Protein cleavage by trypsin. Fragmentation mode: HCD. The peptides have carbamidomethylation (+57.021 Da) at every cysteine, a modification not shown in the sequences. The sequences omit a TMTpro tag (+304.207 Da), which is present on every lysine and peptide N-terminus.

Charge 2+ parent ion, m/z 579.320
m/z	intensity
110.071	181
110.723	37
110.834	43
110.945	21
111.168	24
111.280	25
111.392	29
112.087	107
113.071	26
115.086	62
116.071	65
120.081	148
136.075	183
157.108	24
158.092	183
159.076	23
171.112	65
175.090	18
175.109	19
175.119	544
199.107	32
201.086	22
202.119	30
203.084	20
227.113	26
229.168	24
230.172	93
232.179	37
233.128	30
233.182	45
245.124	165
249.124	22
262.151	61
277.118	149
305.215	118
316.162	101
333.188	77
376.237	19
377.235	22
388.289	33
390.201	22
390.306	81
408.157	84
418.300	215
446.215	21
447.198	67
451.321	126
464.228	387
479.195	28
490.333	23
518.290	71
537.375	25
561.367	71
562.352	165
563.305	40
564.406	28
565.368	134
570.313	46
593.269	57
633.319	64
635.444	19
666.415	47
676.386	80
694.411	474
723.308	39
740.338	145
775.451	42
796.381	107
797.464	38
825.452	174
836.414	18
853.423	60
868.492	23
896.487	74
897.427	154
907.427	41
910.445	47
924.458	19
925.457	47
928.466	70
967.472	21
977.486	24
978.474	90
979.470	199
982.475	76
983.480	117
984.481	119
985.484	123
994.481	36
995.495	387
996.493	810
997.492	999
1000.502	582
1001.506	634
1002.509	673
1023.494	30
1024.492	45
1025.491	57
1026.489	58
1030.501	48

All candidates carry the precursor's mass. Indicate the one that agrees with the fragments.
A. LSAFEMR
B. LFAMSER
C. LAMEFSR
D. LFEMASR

Final answer: D, LFEMASR.

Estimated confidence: almost certain
Fragment assignments: 112.087 -> imm. R-NH3; 120.081 -> imm. F; 157.108 -> y1-H2O+; 158.092 -> y1-NH3+; 175.119 -> y1+; 245.124 -> y2-NH3+; 262.151 -> y2+; 305.215 -> intact tag; 316.162 -> y3-NH3+; 333.188 -> y3+; 390.306 -> a1+; 408.157 -> int FEM; 418.300 -> b1+; 446.215 -> y4-H2O+; 447.198 -> y4-NH3+; 464.228 -> y4+; 479.195 -> int FEMA; 537.375 -> a2+; 565.368 -> b2+; 570.313 -> precursor-H2O++; 593.269 -> y5+; 666.415 -> a3+; 694.411 -> b3+; 723.308 -> y6-NH3+; 740.338 -> y6+; 825.452 -> b4+; 868.492 -> a5+; 896.487 -> b5+